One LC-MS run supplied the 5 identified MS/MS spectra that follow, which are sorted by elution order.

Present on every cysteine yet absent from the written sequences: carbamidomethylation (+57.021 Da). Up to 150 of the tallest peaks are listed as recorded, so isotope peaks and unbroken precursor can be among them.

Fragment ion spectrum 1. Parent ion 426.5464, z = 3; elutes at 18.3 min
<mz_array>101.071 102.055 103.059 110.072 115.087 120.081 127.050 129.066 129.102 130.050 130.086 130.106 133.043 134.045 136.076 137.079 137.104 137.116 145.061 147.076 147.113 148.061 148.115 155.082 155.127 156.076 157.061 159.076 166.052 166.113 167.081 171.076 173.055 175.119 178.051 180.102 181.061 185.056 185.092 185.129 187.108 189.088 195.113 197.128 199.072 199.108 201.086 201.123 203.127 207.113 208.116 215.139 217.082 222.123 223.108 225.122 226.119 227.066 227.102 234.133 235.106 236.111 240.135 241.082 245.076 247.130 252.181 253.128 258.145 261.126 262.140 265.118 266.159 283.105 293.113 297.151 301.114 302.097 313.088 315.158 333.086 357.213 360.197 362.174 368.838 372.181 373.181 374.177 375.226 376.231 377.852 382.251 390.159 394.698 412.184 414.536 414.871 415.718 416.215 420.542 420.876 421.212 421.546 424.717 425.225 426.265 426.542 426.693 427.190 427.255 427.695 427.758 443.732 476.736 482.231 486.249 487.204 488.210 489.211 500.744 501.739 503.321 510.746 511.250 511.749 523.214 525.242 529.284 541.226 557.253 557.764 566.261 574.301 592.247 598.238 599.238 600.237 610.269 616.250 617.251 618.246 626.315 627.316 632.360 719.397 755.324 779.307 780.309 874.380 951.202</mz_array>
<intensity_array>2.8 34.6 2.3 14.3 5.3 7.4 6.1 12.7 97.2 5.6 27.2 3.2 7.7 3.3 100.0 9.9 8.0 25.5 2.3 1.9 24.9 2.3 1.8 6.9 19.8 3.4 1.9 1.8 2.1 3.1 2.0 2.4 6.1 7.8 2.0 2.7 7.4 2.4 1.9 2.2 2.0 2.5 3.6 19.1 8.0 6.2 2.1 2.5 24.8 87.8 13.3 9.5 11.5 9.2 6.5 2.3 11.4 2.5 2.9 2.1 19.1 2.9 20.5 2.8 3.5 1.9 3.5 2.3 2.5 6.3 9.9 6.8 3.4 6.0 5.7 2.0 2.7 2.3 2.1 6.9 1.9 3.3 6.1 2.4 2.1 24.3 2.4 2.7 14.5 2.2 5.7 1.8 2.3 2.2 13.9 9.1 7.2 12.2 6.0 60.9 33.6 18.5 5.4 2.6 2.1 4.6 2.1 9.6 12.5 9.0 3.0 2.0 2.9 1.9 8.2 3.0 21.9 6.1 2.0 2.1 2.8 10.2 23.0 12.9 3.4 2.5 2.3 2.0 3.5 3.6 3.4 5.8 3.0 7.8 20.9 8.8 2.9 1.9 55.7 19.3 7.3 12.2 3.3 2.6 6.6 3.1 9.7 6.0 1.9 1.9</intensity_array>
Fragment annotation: {"102.055": "a1", "103.059": "a1 isotope", "129.102": "y1-H2O", "130.086": "y1-NH3", "130.106": "y1-H2O isotope", "147.113": "y1", "148.115": "y1 isotope", "240.135": "b2-H2O", "258.145": "b2", "262.140": "y2", "297.151": "b3-H2O", "302.097": "GDE internal", "357.213": "y3-H2O", "360.197": "y6++", "375.226": "y3", "376.231": "y3 isotope", "412.184": "b4-H2O", "415.718": "y7-H2O++", "416.215": "y7-H2O++ isotope", "420.542": "precursor-H2O+++", "420.876": "precursor-H2O+++ isotope", "421.212": "precursor-H2O+++ 2nd isotope", "421.546": "precursor-H2O+++ 3rd isotope", "424.717": "y7++", "426.542": "precursor+++", "482.231": "y8++", "501.739": "y9-H2O++", "503.321": "y4", "510.746": "y9++", "511.250": "y9++ isotope", "511.749": "y9++ 2nd isotope", "541.226": "b5-H2O", "557.253": "b10-H2O++", "566.261": "b10++", "632.360": "y5", "719.397": "y6"}
Suggested sequence: EKGDESEKLDK (prob. 99%)
Modified residues: none | Explained intensity: 35%

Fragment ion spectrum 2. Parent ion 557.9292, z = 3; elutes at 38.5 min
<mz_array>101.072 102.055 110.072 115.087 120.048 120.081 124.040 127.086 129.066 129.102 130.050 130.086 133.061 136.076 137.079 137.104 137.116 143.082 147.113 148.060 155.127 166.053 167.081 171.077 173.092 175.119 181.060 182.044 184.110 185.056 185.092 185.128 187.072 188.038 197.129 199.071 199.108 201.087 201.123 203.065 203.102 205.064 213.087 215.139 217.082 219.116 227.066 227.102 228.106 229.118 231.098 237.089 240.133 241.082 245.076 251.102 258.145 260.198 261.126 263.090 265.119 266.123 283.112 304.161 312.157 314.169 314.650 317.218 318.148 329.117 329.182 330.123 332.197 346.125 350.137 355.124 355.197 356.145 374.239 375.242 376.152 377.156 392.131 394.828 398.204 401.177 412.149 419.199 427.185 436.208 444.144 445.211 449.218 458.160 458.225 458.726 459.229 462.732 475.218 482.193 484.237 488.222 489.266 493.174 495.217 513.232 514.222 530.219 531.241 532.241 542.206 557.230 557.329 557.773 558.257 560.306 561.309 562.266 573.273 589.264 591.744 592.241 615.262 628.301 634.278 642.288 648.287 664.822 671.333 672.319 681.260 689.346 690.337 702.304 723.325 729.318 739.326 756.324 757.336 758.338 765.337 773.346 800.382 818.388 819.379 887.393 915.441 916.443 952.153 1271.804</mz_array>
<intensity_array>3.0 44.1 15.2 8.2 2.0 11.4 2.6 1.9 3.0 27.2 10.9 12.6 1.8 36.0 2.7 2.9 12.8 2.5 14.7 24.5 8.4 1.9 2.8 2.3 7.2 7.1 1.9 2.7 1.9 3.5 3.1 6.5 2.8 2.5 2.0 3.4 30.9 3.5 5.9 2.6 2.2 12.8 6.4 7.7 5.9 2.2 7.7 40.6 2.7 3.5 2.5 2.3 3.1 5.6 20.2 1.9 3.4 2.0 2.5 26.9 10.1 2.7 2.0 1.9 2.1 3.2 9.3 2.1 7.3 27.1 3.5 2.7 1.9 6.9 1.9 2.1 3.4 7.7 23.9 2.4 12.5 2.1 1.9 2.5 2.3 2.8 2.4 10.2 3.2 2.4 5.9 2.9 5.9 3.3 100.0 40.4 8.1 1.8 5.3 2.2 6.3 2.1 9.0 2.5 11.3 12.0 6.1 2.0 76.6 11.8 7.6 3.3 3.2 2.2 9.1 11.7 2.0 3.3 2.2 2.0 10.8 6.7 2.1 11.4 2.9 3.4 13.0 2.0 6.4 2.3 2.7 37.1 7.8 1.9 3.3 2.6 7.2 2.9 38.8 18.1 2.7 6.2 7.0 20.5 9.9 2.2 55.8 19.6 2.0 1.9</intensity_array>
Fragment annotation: {"102.055": "imm E", "129.102": "y1-H2O", "130.086": "y1-NH3", "147.113": "y1", "173.092": "EA-CO internal", "185.056": "SD-H2O internal", "185.092": "DP-CO internal", "187.072": "AD internal", "199.108": "PQ[Deamidated]-CO internal", "201.087": "EA internal", "203.065": "SD internal", "213.087": "DP internal", "227.102": "PQ[Deamidated] internal", "228.106": "PQ[Deamidated] internal isotope", "240.133": "b2-H2O", "258.145": "b2", "260.198": "y2", "312.157": "b3-NH3", "314.650": "b6++", "317.218": "y3", "329.182": "b3", "356.145": "Q[Deamidated]PE internal", "374.239": "y4", "375.242": "y4 isotope", "398.204": "b4-H2O", "427.185": "PEEA internal", "449.218": "y9-H2O++", "458.225": "y9++", "458.726": "y9++ isotope", "459.229": "y9++ 2nd isotope", "489.266": "y5", "513.232": "b5-H2O", "531.241": "b5", "532.241": "b5 isotope", "542.206": "PEEAD internal", "560.306": "y6", "561.309": "y6 isotope", "562.266": "y11-H2O++", "671.333": "y7-H2O", "672.319": "y7-NH3", "689.346": "y7", "739.326": "b7-H2O", "757.336": "b7", "758.338": "b7 isotope", "800.382": "y8-H2O", "818.388": "y8", "915.441": "y9", "916.443": "y9 isotope"}
Suggested sequence: KEASDPQ[Deamidated]PEEADGGLK (prob. 99%)
Modified residues: deamidation on Q7 | Explained intensity: 57%

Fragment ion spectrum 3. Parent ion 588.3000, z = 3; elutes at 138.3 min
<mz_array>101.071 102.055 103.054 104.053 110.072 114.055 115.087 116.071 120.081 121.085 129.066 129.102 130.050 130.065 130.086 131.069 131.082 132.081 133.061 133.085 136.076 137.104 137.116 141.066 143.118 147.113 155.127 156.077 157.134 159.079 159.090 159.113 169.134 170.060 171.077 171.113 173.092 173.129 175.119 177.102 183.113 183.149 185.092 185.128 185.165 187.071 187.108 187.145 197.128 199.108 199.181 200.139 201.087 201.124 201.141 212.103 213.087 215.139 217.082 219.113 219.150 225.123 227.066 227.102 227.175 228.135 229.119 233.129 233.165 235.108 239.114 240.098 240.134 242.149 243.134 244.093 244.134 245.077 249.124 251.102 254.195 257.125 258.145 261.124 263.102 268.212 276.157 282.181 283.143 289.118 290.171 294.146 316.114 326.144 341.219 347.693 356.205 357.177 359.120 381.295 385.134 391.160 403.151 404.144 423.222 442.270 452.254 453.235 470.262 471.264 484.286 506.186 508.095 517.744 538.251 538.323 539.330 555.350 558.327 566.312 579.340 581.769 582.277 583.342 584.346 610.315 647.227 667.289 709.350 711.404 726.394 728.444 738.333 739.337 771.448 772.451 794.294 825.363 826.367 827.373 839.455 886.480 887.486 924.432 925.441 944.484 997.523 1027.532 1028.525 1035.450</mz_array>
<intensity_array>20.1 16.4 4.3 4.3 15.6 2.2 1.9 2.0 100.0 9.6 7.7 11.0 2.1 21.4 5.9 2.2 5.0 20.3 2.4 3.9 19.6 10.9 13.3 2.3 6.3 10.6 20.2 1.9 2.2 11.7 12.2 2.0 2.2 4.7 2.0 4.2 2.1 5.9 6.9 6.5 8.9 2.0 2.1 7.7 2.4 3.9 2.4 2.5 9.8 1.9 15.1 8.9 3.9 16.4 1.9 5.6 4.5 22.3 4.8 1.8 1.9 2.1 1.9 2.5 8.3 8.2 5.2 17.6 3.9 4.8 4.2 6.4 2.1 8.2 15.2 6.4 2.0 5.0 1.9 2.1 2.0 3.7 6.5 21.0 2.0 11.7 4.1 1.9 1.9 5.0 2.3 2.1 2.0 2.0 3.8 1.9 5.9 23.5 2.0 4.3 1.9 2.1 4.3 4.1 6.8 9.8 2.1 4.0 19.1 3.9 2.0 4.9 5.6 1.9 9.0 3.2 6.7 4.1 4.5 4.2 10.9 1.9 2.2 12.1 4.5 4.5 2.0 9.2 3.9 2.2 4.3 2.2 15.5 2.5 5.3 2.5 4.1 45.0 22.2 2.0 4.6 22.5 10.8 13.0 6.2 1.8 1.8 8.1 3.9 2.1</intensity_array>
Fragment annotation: {"101.071": "imm Q", "102.055": "imm E", "120.081": "imm F", "121.085": "imm F isotope", "129.102": "y1-H2O", "130.086": "y1-NH3", "147.113": "y1", "215.139": "a2", "225.123": "b2-H2O", "243.134": "b2", "258.145": "y2-H2O", "276.157": "y2", "316.114": "AED internal", "341.219": "NLL internal", "357.177": "b3", "423.222": "y3", "452.254": "b4-H2O", "453.235": "b4-NH3", "470.262": "b4", "471.264": "b4 isotope", "517.744": "y9-H2O++", "538.251": "y4", "555.350": "a5", "566.312": "b5-NH3", "581.769": "y10-H2O++", "583.342": "b5", "584.346": "b5 isotope", "667.289": "y5", "711.404": "b6", "738.333": "y6", "739.337": "y6 isotope", "825.363": "y7", "826.367": "y7 isotope", "827.373": "y7 2nd isotope", "839.455": "b7", "924.432": "y8", "925.441": "y8 isotope"}
Suggested sequence: LENLLQQVSAEDFEK (prob. 99%)
Modified residues: none | Explained intensity: 41%

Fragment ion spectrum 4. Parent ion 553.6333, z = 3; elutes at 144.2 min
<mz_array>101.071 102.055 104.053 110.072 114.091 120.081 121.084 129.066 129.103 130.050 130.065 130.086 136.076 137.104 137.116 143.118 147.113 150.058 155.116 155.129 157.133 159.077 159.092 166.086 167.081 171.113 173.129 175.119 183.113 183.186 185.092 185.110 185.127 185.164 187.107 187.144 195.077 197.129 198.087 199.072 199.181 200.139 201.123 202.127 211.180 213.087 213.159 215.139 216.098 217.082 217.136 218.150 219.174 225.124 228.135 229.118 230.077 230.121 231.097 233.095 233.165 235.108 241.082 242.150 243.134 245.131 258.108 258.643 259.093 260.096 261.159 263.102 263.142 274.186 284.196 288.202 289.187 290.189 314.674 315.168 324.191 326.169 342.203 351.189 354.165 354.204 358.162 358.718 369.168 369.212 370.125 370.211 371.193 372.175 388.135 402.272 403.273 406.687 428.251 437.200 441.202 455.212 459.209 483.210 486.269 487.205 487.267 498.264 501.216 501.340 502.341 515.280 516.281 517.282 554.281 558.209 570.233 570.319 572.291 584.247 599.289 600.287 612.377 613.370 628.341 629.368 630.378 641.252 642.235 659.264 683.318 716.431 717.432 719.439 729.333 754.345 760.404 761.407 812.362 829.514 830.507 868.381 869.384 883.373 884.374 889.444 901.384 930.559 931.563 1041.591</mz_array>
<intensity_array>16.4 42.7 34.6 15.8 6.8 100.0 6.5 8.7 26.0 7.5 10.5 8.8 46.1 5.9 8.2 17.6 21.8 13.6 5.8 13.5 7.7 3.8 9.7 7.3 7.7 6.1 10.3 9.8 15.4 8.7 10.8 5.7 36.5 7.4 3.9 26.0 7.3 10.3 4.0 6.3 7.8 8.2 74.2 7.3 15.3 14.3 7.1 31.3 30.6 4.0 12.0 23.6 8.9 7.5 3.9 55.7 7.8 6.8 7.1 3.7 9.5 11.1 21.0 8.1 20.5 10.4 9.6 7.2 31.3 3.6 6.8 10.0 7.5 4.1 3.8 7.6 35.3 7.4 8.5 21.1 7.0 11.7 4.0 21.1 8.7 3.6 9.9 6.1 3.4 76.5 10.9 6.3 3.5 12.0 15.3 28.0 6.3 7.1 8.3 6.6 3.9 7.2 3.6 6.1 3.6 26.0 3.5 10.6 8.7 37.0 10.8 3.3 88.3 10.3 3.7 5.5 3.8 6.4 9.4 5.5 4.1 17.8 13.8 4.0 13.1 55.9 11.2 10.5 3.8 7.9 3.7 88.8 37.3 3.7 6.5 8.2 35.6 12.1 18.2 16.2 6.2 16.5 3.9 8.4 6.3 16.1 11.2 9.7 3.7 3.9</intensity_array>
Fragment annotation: {"101.071": "imm Q", "102.055": "imm E", "129.103": "y1-H2O", "130.086": "y1-NH3", "147.113": "y1", "200.139": "y2-H2O", "201.123": "a2", "202.127": "a2 isotope", "218.150": "y2", "229.118": "b2", "230.121": "b2 isotope", "284.196": "VLA internal", "289.187": "y3", "290.189": "y3 isotope", "315.168": "SQV internal", "354.165": "EEI-H2O internal", "358.162": "b3", "358.718": "y7++", "370.125": "EEE-H2O internal", "372.175": "EEI internal", "388.135": "EEE internal", "402.272": "y4", "403.273": "y4 isotope", "428.251": "LSQV internal", "459.209": "a4", "487.205": "b4", "501.216": "EEEI internal", "501.340": "y5", "502.341": "y5 isotope", "572.291": "a5", "600.287": "b5", "612.377": "y6-NH3", "716.431": "y7", "717.432": "y7 isotope", "729.333": "b6", "812.362": "b7-H2O", "829.514": "y8", "930.559": "y9", "931.563": "y9 isotope", "1041.591": "y10-H2O"}
Suggested sequence: VEEEIQ[Deamidated]TLSQVLAAK (prob. 99%)
Modified residues: deamidation on Q6 | Explained intensity: 36%

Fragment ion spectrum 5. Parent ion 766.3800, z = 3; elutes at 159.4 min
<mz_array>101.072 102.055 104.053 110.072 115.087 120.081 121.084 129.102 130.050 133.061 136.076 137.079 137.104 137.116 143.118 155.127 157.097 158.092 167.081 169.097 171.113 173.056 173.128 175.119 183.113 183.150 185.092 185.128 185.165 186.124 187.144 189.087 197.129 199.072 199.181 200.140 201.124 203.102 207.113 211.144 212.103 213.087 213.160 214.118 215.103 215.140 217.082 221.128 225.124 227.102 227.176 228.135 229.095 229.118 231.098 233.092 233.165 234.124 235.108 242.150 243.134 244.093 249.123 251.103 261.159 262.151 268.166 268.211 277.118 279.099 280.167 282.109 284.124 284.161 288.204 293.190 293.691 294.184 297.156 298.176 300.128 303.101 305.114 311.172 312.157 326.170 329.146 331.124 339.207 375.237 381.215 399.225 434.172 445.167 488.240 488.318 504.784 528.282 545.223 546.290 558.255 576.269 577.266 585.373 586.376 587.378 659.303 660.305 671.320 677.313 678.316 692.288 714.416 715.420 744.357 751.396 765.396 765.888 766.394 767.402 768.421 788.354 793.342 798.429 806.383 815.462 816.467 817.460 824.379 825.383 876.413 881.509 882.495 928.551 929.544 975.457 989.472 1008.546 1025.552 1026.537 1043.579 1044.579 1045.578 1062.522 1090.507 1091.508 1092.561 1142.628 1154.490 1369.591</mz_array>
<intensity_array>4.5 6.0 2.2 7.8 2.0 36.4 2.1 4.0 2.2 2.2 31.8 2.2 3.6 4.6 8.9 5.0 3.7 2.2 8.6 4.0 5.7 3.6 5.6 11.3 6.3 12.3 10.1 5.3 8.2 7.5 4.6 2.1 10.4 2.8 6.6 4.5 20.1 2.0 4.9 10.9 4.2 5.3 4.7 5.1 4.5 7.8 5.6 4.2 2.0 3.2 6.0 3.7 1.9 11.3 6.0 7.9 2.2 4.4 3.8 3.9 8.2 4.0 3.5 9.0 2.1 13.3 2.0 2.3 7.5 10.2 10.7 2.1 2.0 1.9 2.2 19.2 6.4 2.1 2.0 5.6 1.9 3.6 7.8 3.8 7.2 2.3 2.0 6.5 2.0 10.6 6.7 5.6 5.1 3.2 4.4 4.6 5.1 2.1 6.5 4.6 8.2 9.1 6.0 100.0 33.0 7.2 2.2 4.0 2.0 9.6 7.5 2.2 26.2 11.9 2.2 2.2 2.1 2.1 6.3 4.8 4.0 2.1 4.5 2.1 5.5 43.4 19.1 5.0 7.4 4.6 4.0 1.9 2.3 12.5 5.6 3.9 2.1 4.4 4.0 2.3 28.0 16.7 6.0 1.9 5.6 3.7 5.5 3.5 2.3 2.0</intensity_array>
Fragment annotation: {"102.055": "imm E", "120.081": "imm F", "121.084": "imm F isotope", "136.076": "imm Y", "137.079": "imm Y isotope", "157.097": "PS-CO internal", "158.092": "y1-NH3", "167.081": "PS-H2O internal", "173.128": "SL-CO internal", "175.119": "y1", "183.113": "SL-H2O internal", "183.150": "PI-CO internal", "185.092": "PS internal", "187.144": "LT-CO internal", "189.087": "SE-CO internal", "197.129": "LT-H2O internal", "199.072": "SE-H2O internal", "199.181": "II-CO internal", "201.124": "SL internal", "203.102": "TE-CO internal", "207.113": "FS-CO internal", "211.144": "PI internal", "213.087": "DP internal", "215.103": "N[Deamidated]V internal", "215.140": "LT internal", "217.082": "SE internal", "221.128": "TF-CO internal", "227.102": "EP internal", "227.176": "II internal", "229.118": "DL internal", "231.098": "TE internal", "235.108": "FS internal", "249.123": "TF internal", "251.103": "a2", "262.151": "y2", "279.099": "b2", "280.167": "PSL-H2O internal", "293.190": "y5++", "293.691": "y5++ isotope", "298.176": "PSL internal", "375.237": "y3", "399.225": "y7-H2O++", "445.167": "b4-H2O", "488.318": "y4", "546.290": "PSLTF internal", "558.255": "b5-H2O", "576.269": "b5", "585.373": "y5", "586.376": "y5 isotope", "587.378": "y5 2nd isotope", "659.303": "b6-H2O", "677.313": "b6", "678.316": "b6 isotope", "714.416": "y6", "715.420": "y6 isotope", "798.429": "y7-NH3", "806.383": "b7-H2O", "815.462": "y7", "816.467": "y7 isotope", "824.379": "b7", "825.383": "b7 isotope", "928.551": "y8", "1025.552": "y9-H2O", "1026.537": "y9-NH3", "1043.579": "y9", "1044.579": "y9 isotope", "1045.578": "y9 2nd isotope", "1142.628": "y10", "1369.591": "b12"}
Suggested sequence: YDPSLTFSEN[Deamidated]VDLTEPIISR (prob. 85%) / YDPSLTFSENVDLTEPIISR via the M+1 peak (prob. 10%)
Modified residues: deamidation on N10 | Explained intensity: 70%

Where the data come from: This one is from Homo sapiens. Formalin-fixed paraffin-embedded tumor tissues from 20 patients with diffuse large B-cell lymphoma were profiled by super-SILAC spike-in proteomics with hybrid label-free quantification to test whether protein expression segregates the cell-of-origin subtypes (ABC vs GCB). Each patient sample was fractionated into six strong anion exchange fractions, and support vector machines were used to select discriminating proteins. Conditions of this sample: material: formalin-fixed paraffin-embedded tumor tissue; clinical group: diffuse large B-cell lymphoma; mixed: patient tumor and super-SILAC cell line standard; extract: tryptic peptides, strong anion exchange fractionation. The digestion used trypsin. Fragmentation | HCD.